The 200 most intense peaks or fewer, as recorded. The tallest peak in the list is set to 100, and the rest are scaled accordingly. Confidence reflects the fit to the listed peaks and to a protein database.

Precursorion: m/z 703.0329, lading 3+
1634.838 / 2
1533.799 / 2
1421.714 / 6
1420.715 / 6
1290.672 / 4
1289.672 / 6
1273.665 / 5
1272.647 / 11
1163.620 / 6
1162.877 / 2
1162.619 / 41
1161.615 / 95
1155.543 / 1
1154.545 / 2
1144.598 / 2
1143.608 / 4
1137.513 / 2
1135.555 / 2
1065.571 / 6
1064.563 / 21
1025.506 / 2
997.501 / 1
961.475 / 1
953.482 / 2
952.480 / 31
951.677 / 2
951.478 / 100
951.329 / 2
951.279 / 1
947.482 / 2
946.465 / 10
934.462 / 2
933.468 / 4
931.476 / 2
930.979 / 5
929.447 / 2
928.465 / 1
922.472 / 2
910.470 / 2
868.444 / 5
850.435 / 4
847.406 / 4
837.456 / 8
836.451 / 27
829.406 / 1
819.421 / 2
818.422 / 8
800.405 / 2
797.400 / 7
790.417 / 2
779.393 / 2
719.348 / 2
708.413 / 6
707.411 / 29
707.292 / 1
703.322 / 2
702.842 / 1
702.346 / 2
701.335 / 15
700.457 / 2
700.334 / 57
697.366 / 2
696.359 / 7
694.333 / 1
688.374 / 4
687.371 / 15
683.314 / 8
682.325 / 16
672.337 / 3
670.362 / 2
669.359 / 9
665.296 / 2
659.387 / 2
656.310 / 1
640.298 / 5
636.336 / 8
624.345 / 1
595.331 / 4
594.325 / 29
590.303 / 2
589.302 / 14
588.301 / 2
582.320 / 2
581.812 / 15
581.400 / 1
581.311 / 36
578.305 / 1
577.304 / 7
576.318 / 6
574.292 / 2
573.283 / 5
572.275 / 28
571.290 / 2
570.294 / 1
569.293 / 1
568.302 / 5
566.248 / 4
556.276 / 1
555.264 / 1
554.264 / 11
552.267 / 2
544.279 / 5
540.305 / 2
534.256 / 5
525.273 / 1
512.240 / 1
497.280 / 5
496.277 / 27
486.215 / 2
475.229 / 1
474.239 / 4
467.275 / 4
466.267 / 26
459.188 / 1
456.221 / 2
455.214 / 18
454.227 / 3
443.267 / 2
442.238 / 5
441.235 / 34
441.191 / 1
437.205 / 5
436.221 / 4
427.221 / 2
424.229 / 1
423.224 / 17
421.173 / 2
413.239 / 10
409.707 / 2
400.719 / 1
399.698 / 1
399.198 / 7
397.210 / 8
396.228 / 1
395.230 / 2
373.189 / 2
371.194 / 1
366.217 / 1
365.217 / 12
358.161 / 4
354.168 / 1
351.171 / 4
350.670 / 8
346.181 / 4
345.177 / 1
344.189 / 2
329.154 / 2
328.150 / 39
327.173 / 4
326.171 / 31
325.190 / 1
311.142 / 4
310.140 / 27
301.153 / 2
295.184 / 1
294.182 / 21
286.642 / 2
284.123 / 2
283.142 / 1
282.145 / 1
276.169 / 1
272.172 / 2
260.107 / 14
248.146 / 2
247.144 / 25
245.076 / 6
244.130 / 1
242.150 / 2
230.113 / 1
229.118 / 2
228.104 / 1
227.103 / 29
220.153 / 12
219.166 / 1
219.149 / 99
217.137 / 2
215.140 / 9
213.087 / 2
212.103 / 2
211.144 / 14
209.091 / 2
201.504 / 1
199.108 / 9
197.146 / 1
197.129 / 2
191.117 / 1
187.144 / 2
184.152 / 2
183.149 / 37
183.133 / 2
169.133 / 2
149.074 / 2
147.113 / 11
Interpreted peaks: 147.113: y1 | 169.133: internal VP-CO | 183.149: internal PL-CO | 184.152: internal PL-CO isotope | 187.144: internal TL-CO | 197.129: internal VP | 199.108: internal PE-CO | 209.091: internal PE-H2O | 211.144: internal PL | 212.103: internal QT-H2O | 215.140: internal TL | 219.149: a2 | 220.153: a2 isotope | 227.103: internal PE | 228.104: internal PE isotope | 229.118: internal LD | 230.113: internal QT | 242.150: internal IQ | 245.076: internal DE | 247.144: b2 | 248.146: b2 isotope | 260.107: internal MQ | 276.169: y2-H2O | 283.142: internal QTA-H2O | 294.182: y2 | 295.184: y2 isotope | 301.153: internal QTA | 310.140: internal PET-H2O | 311.142: internal PET-H2O isotope | 326.171: internal VPE | 327.173: internal VPE isotope | 328.150: internal PET | 329.154: internal PET isotope | 346.181: internal TLM | 358.161: internal LDE | 365.217: y3 | 366.217: y3 isotope | 371.194: internal EIQ | 373.189: internal LMQ | 427.221: internal VPET | 441.235: internal PETL | 442.238: internal PETL isotope | 454.227: internal QPLD | 455.214: internal PLDE | 456.221: internal PLDE isotope | 466.267: y4 | 467.275: y4 isotope | 474.239: internal TLMQ | 556.276: b5-H2O | 568.302: internal PLDEI | 572.275: internal PETLM | 573.283: internal PETLM isotope | 574.292: internal PETLM 2nd isotope | 576.318: y5-H2O | 577.304: y5-NH3 | 578.305: y5-NH3 isotope | 581.311: y10++ | 581.812: y10++ isotope | 594.325: y5 | 595.331: y5 isotope | 636.336: y11-H2O++ | 669.359: b6-H2O | 670.362: b6-H2O isotope | 687.371: b6 | 688.374: b6 isotope | 696.359: internal PLDEIQ | 697.366: internal PLDEIQ isotope | 700.334: internal PETLMQ | 701.335: internal PETLMQ isotope | 707.411: y6 | 708.413: y6 isotope | 800.405: b7-H2O | 836.451: y7 | 837.456: y7 isotope | 928.465: b8-H2O | 929.447: b8-NH3 | 930.979: y16++ | 931.476: y16++ isotope | 933.468: y8-H2O | 946.465: b8 | 951.478: y8 | 952.480: y8 isotope | 953.482: y8 2nd isotope | 1025.506: b9-H2O | 1064.563: y9 | 1065.571: y9 isotope | 1143.608: y10-H2O | 1161.615: y10 | 1162.619: y10 isotope | 1163.620: y10 2nd isotope | 1272.647: y11-NH3 | 1289.672: y11 | 1290.672: y11 isotope | 1420.715: y12 | 1421.714: y12 isotope | 1533.799: y13 | 1634.838: y14
Likeliest peptide: FVPETLMQPLDEIQTAFK (99%)
Modifications: none
Calculated mass: 2106.0707 Da
Error: +2.9 ppm
Bonds covered: 15 of 17
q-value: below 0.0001
Protein match: Tryptophan synthase beta chain (trpB, P07600)

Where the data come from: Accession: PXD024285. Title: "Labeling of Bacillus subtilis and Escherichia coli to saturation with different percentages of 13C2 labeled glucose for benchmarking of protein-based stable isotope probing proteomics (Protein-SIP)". The study covers Escherichia coli and Bacillus subtilis subsp. subtilis 6051-HGW. The sample: strain: ATCC 6051; material: cells; medium: Bacillus minimal medium with glucose; treatment: glucose-2-13C labeling; dose: 0% 13C2 glucose (natural abundance). Enzyme used for proteolysis: trypsin. Acquired on Q Exactive Plus with HCD.